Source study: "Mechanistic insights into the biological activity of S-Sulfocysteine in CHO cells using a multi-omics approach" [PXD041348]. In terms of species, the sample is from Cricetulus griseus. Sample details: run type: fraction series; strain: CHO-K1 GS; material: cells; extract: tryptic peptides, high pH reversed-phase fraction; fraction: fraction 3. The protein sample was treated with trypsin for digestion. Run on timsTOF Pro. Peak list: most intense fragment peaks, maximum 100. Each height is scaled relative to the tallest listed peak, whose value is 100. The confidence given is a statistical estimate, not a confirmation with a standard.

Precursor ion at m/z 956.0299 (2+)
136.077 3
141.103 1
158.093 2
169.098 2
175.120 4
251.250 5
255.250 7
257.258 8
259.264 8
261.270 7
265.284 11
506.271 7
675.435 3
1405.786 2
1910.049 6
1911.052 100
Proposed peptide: [TMTpro]-GVTLPELYLDPAYR (prob. 60%)
Peaks accounted for: Y immonium (136.077), y1-NH3 (158.093), y1 (175.120), y4 (506.271), b4 (675.435), b10 (1405.786), p (1911.052)